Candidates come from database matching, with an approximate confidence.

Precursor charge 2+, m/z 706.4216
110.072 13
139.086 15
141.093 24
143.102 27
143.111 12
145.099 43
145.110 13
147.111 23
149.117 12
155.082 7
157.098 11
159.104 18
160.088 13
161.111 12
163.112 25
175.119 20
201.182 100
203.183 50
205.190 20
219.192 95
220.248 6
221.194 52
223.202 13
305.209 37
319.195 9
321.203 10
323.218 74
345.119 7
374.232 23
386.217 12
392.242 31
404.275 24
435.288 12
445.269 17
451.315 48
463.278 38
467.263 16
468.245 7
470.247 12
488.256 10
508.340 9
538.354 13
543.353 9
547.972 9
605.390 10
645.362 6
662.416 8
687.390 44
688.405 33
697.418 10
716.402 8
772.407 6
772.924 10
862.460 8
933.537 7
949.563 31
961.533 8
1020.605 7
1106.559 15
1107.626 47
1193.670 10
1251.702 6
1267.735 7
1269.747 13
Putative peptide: [iTRAQ8plex]-SAPSTGGVK[iTRAQ8plex] [0.98]
Mods: an iTRAQ 8-plex tag on the N-terminus and an iTRAQ 8-plex tag on K9
Formula: C47[13C]14H106N16[15N]2O19
Calculated monoisotopic mass: 1410.8292 Da
Precursor error: -0.4 ppm
Explained intensity: 18%
Bonds covered: 4 of 8
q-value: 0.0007
Protein match: Histone H3 (C7M84_004803, A0A3R7PTG8)
Taxon: Penaeus vannamei
Precursor neutral mass: 1410.829 Da
Order not fixed by the main ion series: P3-G7
Matched peaks:
* 451.315 = y1
* 949.563 = y7
* 1020.605 = y8
* 392.242 = b1
* 463.278 = b2
* 862.460 = b7
* 961.533 = b8
* 374.232 = y5-H2O^2
* 445.269 = b2-H2O
* 435.288 = a2
* 933.537 = a8
* 697.418 = prec-H2O^2

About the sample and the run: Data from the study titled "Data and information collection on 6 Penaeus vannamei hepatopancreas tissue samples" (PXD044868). The material is from Penaeus vannamei. The sample: material: hepatopancreas; treatment: white spot syndrome virus infection; time: 12 h post infection. Proteolysis: trypsin. Instrument used: Q Exactive HF.